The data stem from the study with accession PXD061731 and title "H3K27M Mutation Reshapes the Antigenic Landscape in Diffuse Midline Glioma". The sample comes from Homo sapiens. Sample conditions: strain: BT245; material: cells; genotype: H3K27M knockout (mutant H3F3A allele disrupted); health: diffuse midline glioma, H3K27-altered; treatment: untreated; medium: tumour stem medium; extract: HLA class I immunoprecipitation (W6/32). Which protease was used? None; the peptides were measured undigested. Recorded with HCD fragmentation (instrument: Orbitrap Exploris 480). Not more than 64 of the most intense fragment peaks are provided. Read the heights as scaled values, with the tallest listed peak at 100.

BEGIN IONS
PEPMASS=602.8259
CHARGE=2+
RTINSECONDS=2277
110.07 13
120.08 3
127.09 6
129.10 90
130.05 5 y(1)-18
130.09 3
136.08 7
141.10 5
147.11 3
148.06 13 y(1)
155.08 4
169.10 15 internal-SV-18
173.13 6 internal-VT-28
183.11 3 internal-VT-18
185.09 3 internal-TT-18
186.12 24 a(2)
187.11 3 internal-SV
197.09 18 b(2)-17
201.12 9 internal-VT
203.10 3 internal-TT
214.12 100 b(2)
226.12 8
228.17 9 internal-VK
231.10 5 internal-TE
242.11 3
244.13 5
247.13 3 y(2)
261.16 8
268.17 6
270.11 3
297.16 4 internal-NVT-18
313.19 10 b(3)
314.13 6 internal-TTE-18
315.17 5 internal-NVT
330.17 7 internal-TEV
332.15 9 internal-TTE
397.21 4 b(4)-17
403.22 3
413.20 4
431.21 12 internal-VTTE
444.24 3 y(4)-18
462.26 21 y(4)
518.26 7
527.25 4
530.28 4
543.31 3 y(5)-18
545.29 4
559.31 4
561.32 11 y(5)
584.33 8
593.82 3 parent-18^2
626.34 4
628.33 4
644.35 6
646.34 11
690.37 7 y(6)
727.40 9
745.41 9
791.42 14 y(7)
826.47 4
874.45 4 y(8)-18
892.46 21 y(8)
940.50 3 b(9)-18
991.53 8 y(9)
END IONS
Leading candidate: VNVTTEVKSVE, confident, 99%
Mods: none; Calculated mass: 1203.6347 Da; Mass error: +2.1 ppm; Backbone bonds with an ion: 8 of 10